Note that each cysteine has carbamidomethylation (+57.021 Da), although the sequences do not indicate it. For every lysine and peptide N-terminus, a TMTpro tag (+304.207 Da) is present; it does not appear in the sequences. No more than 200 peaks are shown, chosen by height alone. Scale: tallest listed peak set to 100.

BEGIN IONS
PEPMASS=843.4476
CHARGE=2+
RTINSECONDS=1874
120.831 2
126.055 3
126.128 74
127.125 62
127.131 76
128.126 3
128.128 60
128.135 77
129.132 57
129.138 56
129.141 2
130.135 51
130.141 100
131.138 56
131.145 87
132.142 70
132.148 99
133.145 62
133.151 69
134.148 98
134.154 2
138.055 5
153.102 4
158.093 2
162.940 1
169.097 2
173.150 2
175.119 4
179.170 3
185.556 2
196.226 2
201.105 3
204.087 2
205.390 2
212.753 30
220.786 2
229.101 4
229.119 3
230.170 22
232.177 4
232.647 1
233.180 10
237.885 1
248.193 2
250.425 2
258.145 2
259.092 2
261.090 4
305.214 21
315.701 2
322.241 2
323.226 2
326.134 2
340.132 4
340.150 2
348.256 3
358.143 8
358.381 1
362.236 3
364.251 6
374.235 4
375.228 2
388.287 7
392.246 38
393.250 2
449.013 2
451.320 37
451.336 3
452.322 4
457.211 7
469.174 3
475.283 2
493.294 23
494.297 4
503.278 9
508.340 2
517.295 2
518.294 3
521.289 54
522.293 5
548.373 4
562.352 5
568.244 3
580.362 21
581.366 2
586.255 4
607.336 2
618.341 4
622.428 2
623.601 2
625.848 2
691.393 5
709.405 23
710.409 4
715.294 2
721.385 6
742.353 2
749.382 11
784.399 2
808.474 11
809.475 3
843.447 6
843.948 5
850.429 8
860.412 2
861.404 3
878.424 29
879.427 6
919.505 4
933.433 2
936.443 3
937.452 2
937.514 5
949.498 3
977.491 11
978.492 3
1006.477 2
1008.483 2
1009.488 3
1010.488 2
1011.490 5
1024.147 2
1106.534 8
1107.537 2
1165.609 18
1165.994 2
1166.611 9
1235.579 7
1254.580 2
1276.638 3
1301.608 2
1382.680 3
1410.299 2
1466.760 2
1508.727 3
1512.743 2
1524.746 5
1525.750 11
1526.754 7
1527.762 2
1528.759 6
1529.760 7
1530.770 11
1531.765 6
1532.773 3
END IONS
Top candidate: SEPMEVEEK (prob. 0.99)
Mass error: -1.9 ppm; Cleavages seen: 8 of 8
Peak identities: reporter ion at 126.13, reporter ion at 127.13, reporter ion at 127.13, reporter ion at 128.13, reporter ion at 128.13, reporter ion at 128.14, reporter ion at 129.13, reporter ion at 129.14, reporter ion at 129.14, reporter ion at 130.14, reporter ion at 130.14, reporter ion at 131.14, reporter ion at 131.15, reporter ion at 132.14, reporter ion at 132.15, reporter ion at 133.15, reporter ion at 133.15, reporter ion at 134.15, reporter ion at 134.15, int(PM-CO) at 201.11, int(PM) at 229.10, int(EV) at 229.12, int(EE) at 259.09, int(ME) at 261.09, tag ion at 305.21, int(EPM-H2O) at 340.13, int(EPM) at 358.14, a1 at 364.25, b1 at 392.25, b1 M+1 at 393.25, y1 at 451.32, y1 M+1 at 452.32, int(PMEV) at 457.21, a2 at 493.29, a2 M+1 at 494.30, b2-H2O at 503.28, b2 at 521.29, b2 M+1 at 522.29, y2-H2O at 562.35, y2 at 580.36, y2 M+1 at 581.37, int(PMEVE) at 586.26, b3 at 618.34, y3-H2O at 691.39, y3 at 709.41, y3 M+1 at 710.41, int(PMEVEE) at 715.29, a4 at 721.39, b4 at 749.38, y4 at 808.47, y4 M+1 at 809.48, parent++ at 843.45, parent++ M+1 at 843.95, a5 at 850.43, b5-H2O at 860.41, b5 at 878.42, b5 M+1 at 879.43, y5-H2O at 919.51, y5 at 937.51, a6 at 949.50, b6 at 977.49, b6 M+1 at 978.49, b7 at 1106.53, b7 M+1 at 1107.54, y7 at 1165.61, y7 M+1 at 1166.61, b8 at 1235.58, y8-H2O at 1276.64

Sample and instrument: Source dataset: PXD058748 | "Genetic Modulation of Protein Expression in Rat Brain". The sample was obtained from Rattus norvegicus. The sample: material: whole brain. Proteins were proteolysed with trypsin. MS/MS on Orbitrap Fusion, fragmentation by HCD.